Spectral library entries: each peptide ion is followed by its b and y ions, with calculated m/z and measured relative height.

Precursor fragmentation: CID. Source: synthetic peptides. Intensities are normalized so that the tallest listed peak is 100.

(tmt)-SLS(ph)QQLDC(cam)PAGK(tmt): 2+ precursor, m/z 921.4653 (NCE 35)
{317.2022, 5} b1
{376.2757, 36} y1
{430.2863, 7} b2
{433.2972, 10} y2
{495.2680, 1} y7++
{504.3343, 2} y3
{559.2973, 2} y8++
{601.3871, 23} y4
{623.3266, 1} y9++
{706.8257, 1} y10++
{725.3433, 3} b4
{761.4177, 100} y5
{763.3678, 6} y11++
{853.4018, 16} b5
{876.4446, 30} y6
{966.4859, 9} b6
{989.5287, 14} y7
{1081.5128, 42} b7
{1117.5873, 6} y8
{1241.5435, 7} b8
{1245.6459, 11} y9
{1409.6333, 5} b10
{1412.6443, 4} y10
{1466.6548, 8} b11
{1525.7283, 2} y11

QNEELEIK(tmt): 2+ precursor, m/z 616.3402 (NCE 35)
{243.1088, 7} b2
{366.2469, 4} y4++
{372.1514, 8} b3
{376.2757, 100} y1
{430.7682, 3} y5++
{489.3598, 64} y2
{495.2895, 3} y6++
{501.1940, 21} b4
{552.3109, 9} y7++
{731.4865, 21} y4
{743.3206, 14} b6
{856.4047, 18} b7
{860.5291, 11} y5
{989.5717, 7} y6
{1103.6146, 3} y7

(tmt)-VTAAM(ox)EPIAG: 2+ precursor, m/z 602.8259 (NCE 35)
{357.2133, 30} y4
{486.2558, 10} y5
{572.3605, 10} b4
{633.2913, 5} y6
{719.3959, 25} b5
{848.4385, 100} b6
{1058.5753, 5} b8

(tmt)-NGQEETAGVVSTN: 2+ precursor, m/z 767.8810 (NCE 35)
{234.1084, 4} y2
{321.1405, 24} y3
{344.2131, 4} b1
{420.2089, 36} y4
{519.2773, 3} y5
{529.2932, 4} b3
{576.2988, 18} y6
{647.3359, 9} y7
{658.3358, 5} b4
{748.3835, 5} y8
{787.3784, 8} b5
{877.4261, 3} y9
{888.4260, 14} b6
{959.4631, 38} b7
{1006.4688, 1} y10
{1016.4846, 14} b8
{1115.5530, 100} b9
{1191.5488, 3} y12
{1214.6215, 97} b10
{1301.6534, 9} b11